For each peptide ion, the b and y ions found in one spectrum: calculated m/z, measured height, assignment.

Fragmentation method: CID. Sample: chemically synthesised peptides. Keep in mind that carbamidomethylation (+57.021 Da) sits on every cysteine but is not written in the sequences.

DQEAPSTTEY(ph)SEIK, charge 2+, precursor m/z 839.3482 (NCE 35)
mz=244.093, abundance=4.0, annotation=b(2)
mz=373.135, abundance=8.0, annotation=b(3)
mz=444.173, abundance=19.0, annotation=b(4)
mz=476.271, abundance=3.0, annotation=y(4)
mz=617.766, abundance=7.0, annotation=y(10)^2
mz=628.257, abundance=1.0, annotation=b(6)
mz=653.284, abundance=4.0, annotation=y(11)^2
mz=717.805, abundance=7.0, annotation=y(12)^2
mz=719.301, abundance=5.0, annotation=y(5)
mz=729.305, abundance=4.0, annotation=b(7)
mz=781.835, abundance=4.0, annotation=y(13)^2
mz=830.353, abundance=35.0, annotation=b(8)
mz=848.344, abundance=2.0, annotation=y(6)
mz=949.391, abundance=7.0, annotation=y(7)
mz=959.395, abundance=2.0, annotation=b(9)
mz=1050.439, abundance=4.0, annotation=y(8)
mz=1137.471, abundance=3.0, annotation=y(9)
mz=1202.425, abundance=1.0, annotation=b(10)
mz=1234.524, abundance=100.0, annotation=y(10)
mz=1305.561, abundance=15.0, annotation=y(11)
mz=1418.500, abundance=1.0, annotation=b(12)
mz=1434.604, abundance=3.0, annotation=y(12)
mz=1531.584, abundance=1.0, annotation=b(13)

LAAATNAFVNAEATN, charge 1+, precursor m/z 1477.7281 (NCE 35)
mz=613.330, abundance=5.0, annotation=b(7)
mz=619.268, abundance=2.0, annotation=y(6)
mz=718.337, abundance=7.0, annotation=y(7)
mz=760.399, abundance=9.0, annotation=b(8)
mz=859.467, abundance=44.0, annotation=b(9)
mz=865.405, abundance=13.0, annotation=y(8)
mz=936.442, abundance=3.0, annotation=y(9)
mz=973.510, abundance=23.0, annotation=b(10)
mz=1044.547, abundance=52.0, annotation=b(11)
mz=1050.485, abundance=5.0, annotation=y(10)
mz=1173.590, abundance=65.0, annotation=b(12)
mz=1222.570, abundance=4.0, annotation=y(12)
mz=1244.627, abundance=67.0, annotation=b(13)
mz=1293.607, abundance=17.0, annotation=y(13)
mz=1345.675, abundance=100.0, annotation=b(14)
mz=1364.644, abundance=6.0, annotation=y(14)

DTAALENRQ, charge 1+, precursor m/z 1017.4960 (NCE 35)
mz=359.156, abundance=1.0, annotation=b(4)
mz=417.220, abundance=12.0, annotation=y(3)
mz=601.283, abundance=1.0, annotation=b(6)
mz=730.384, abundance=3.0, annotation=y(6)
mz=801.421, abundance=3.0, annotation=y(7)
mz=871.427, abundance=15.0, annotation=b(8)
mz=902.469, abundance=100.0, annotation=y(8)

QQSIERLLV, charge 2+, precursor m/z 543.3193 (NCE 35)
mz=231.170, abundance=9.1, annotation=y(2)
mz=257.124, abundance=5.7, annotation=b(2)
mz=344.254, abundance=3.4, annotation=y(3)
mz=371.696, abundance=1.1, annotation=b(6)^2
mz=415.261, abundance=3.4, annotation=y(7)^2
mz=428.238, abundance=11.4, annotation=b(7)^2
mz=457.241, abundance=1.1, annotation=b(4)
mz=484.780, abundance=100.0, annotation=b(8)^2
mz=500.355, abundance=17.0, annotation=y(4)
mz=629.398, abundance=39.8, annotation=y(5)
mz=742.482, abundance=8.0, annotation=y(6)
mz=829.514, abundance=25.0, annotation=y(7)
mz=855.468, abundance=6.8, annotation=b(7)

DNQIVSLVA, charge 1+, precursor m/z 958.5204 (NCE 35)
mz=358.136, abundance=3.0, annotation=b(3)
mz=471.220, abundance=2.0, annotation=b(4)
mz=488.308, abundance=1.0, annotation=y(5)
mz=570.288, abundance=4.0, annotation=b(5)
mz=601.392, abundance=6.0, annotation=y(6)
mz=657.320, abundance=2.0, annotation=b(6)
mz=770.404, abundance=26.0, annotation=b(7)
mz=869.473, abundance=100.0, annotation=b(8)

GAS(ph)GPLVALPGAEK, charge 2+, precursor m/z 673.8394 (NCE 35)
mz=276.155, abundance=8.0, annotation=y(2)
mz=296.064, abundance=2.0, annotation=b(3)
mz=347.193, abundance=2.0, annotation=y(3)
mz=353.086, abundance=2.0, annotation=b(4)
mz=404.214, abundance=3.0, annotation=y(4)
mz=497.800, abundance=3.0, annotation=y(10)^2
mz=501.267, abundance=87.0, annotation=y(5)
mz=526.311, abundance=4.0, annotation=y(11)^2
mz=563.223, abundance=3.0, annotation=b(6)
mz=609.810, abundance=30.0, annotation=y(12)^2
mz=614.351, abundance=40.0, annotation=y(6)
mz=645.329, abundance=8.0, annotation=y(13)^2
mz=662.291, abundance=11.0, annotation=b(7)
mz=685.388, abundance=100.0, annotation=y(7)
mz=733.328, abundance=2.0, annotation=b(8)
mz=784.456, abundance=18.0, annotation=y(8)
mz=846.412, abundance=15.0, annotation=b(9)
mz=897.540, abundance=1.0, annotation=y(9)
mz=943.465, abundance=1.0, annotation=b(10)
mz=994.593, abundance=8.0, annotation=y(10)
mz=1051.615, abundance=6.0, annotation=y(11)
mz=1071.523, abundance=4.0, annotation=b(12)
mz=1200.566, abundance=5.0, annotation=b(13)
mz=1218.613, abundance=67.0, annotation=y(12)

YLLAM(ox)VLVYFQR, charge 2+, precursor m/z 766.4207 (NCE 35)
mz=277.155, abundance=6.0, annotation=b(2)
mz=303.178, abundance=6.0, annotation=y(2)
mz=390.239, abundance=7.0, annotation=b(3)
mz=450.246, abundance=36.0, annotation=y(3)
mz=461.276, abundance=5.0, annotation=b(4)
mz=536.286, abundance=3.0, annotation=y(8)^2
mz=571.805, abundance=3.0, annotation=y(9)^2
mz=608.311, abundance=10.0, annotation=b(5)
mz=613.309, abundance=100.0, annotation=y(4)
mz=628.347, abundance=17.0, annotation=y(10)^2
mz=684.889, abundance=4.0, annotation=y(11)^2
mz=707.380, abundance=19.0, annotation=b(6)
mz=712.378, abundance=40.0, annotation=y(5)
mz=820.464, abundance=22.0, annotation=b(7)
mz=825.462, abundance=34.0, annotation=y(6)
mz=919.532, abundance=61.0, annotation=b(8)
mz=924.530, abundance=19.0, annotation=y(7)
mz=1071.566, abundance=20.0, annotation=y(8)
mz=1082.595, abundance=26.0, annotation=b(9)
mz=1142.603, abundance=24.0, annotation=y(9)
mz=1229.664, abundance=8.0, annotation=b(10)
mz=1255.687, abundance=13.0, annotation=y(10)
mz=1357.722, abundance=7.0, annotation=b(11)

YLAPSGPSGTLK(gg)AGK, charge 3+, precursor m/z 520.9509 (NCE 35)
mz=277.155, abundance=37.0, annotation=b(2)
mz=348.192, abundance=23.0, annotation=b(3)
mz=394.735, abundance=1.0, annotation=y(7)^2
mz=486.777, abundance=2.0, annotation=y(9)^2
mz=558.804, abundance=2.0, annotation=y(11)^2
mz=589.298, abundance=1.0, annotation=b(6)
mz=607.330, abundance=85.0, annotation=y(12)^2
mz=630.393, abundance=3.0, annotation=y(5)
mz=642.849, abundance=100.0, annotation=y(13)^2
mz=643.841, abundance=62.0, annotation=b(12)^2
mz=699.391, abundance=3.0, annotation=y(14)^2

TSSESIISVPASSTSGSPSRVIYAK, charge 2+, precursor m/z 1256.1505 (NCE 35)
mz=381.213, abundance=1.0, annotation=y(3)
mz=605.278, abundance=1.0, annotation=b(6)
mz=755.897, abundance=10.0, annotation=y(15)^2
mz=804.423, abundance=4.0, annotation=y(16)^2
mz=805.394, abundance=2.0, annotation=b(8)
mz=897.473, abundance=4.0, annotation=y(18)^2
mz=904.462, abundance=1.0, annotation=b(9)
mz=933.552, abundance=6.0, annotation=y(8)
mz=954.015, abundance=2.0, annotation=y(19)^2
mz=1010.557, abundance=3.0, annotation=y(20)^2
mz=1020.584, abundance=2.0, annotation=y(9)
mz=1054.073, abundance=7.0, annotation=y(21)^2
mz=1077.605, abundance=3.0, annotation=y(10)
mz=1118.595, abundance=1.0, annotation=y(22)^2
mz=1162.111, abundance=3.0, annotation=y(23)^2
mz=1164.637, abundance=3.0, annotation=y(11)
mz=1265.685, abundance=2.0, annotation=y(12)
mz=1352.717, abundance=3.0, annotation=y(13)
mz=1439.749, abundance=4.0, annotation=y(14)
mz=1510.786, abundance=2.0, annotation=y(15)
mz=1607.839, abundance=100.0, annotation=y(16)
mz=1706.907, abundance=7.0, annotation=y(17)
mz=1793.939, abundance=15.0, annotation=y(18)
mz=1907.023, abundance=5.0, annotation=y(19)

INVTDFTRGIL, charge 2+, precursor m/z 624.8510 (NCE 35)
mz=228.134, abundance=12.5, annotation=b(2)
mz=302.207, abundance=1.4, annotation=y(3)
mz=327.203, abundance=8.3, annotation=b(3)
mz=411.229, abundance=1.4, annotation=y(7)^2
mz=428.250, abundance=5.6, annotation=b(4)
mz=458.309, abundance=5.6, annotation=y(4)
mz=474.251, abundance=2.8, annotation=b(8)^2
mz=502.762, abundance=22.2, annotation=b(9)^2
mz=511.287, abundance=6.9, annotation=y(9)^2
mz=543.277, abundance=11.1, annotation=b(5)
mz=559.356, abundance=100.0, annotation=y(5)
mz=568.309, abundance=5.6, annotation=y(10)^2
mz=690.346, abundance=2.8, annotation=b(6)
mz=706.425, abundance=11.1, annotation=y(6)
mz=791.393, abundance=4.2, annotation=b(7)
mz=821.452, abundance=15.3, annotation=y(7)
mz=922.499, abundance=30.6, annotation=y(8)
mz=947.495, abundance=8.3, annotation=b(8)
mz=1004.516, abundance=25.0, annotation=b(9)
mz=1021.568, abundance=18.1, annotation=y(9)
mz=1117.600, abundance=8.3, annotation=b(10)
mz=1135.611, abundance=1.4, annotation=y(10)

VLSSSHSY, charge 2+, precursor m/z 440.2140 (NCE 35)
mz=182.081, abundance=51.0, annotation=y(1)
mz=213.160, abundance=8.0, annotation=b(2)
mz=269.113, abundance=27.0, annotation=y(2)
mz=290.622, abundance=3.0, annotation=y(5)^2
mz=300.192, abundance=2.0, annotation=b(3)
mz=306.161, abundance=1.0, annotation=b(6)^2
mz=349.677, abundance=9.0, annotation=b(7)^2
mz=387.224, abundance=2.0, annotation=b(4)
mz=390.680, abundance=5.0, annotation=y(7)^2
mz=406.172, abundance=1.0, annotation=y(3)
mz=493.204, abundance=1.0, annotation=y(4)
mz=580.236, abundance=3.0, annotation=y(5)
mz=611.315, abundance=29.0, annotation=b(6)
mz=667.268, abundance=27.0, annotation=y(6)
mz=698.347, abundance=100.0, annotation=b(7)
mz=780.352, abundance=1.0, annotation=y(7)

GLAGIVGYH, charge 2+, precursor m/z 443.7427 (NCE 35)
mz=156.077, abundance=2.0, annotation=y(1)
mz=171.113, abundance=19.0, annotation=b(2)
mz=242.150, abundance=15.0, annotation=b(3)
mz=294.661, abundance=1.0, annotation=y(5)^2
mz=299.171, abundance=8.0, annotation=b(4)
mz=319.140, abundance=5.0, annotation=y(2)
mz=358.690, abundance=27.0, annotation=y(7)^2
mz=376.162, abundance=43.0, annotation=y(3)
mz=412.255, abundance=72.0, annotation=b(5)
mz=415.232, abundance=2.0, annotation=y(8)^2
mz=475.230, abundance=100.0, annotation=y(4)
mz=511.324, abundance=34.0, annotation=b(6)
mz=568.345, abundance=5.0, annotation=b(7)
mz=588.314, abundance=13.0, annotation=y(5)
mz=645.336, abundance=37.0, annotation=y(6)
mz=716.373, abundance=52.0, annotation=y(7)
mz=731.409, abundance=2.0, annotation=b(8)

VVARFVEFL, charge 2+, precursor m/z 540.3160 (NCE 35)
mz=199.144, abundance=6.0, annotation=b(2)
mz=279.170, abundance=42.0, annotation=y(2)
mz=401.235, abundance=5.0, annotation=b(7)^2
mz=408.213, abundance=16.0, annotation=y(3)
mz=426.282, abundance=4.0, annotation=b(4)
mz=474.769, abundance=100.0, annotation=b(8)^2
mz=490.782, abundance=1.0, annotation=y(8)^2
mz=507.281, abundance=3.0, annotation=y(4)
mz=573.351, abundance=4.0, annotation=b(5)
mz=654.350, abundance=3.0, annotation=y(5)
mz=672.419, abundance=41.0, annotation=b(6)
mz=801.462, abundance=65.0, annotation=b(7)
mz=810.451, abundance=2.0, annotation=y(6)
mz=881.488, abundance=25.0, annotation=y(7)
mz=948.530, abundance=28.0, annotation=b(8)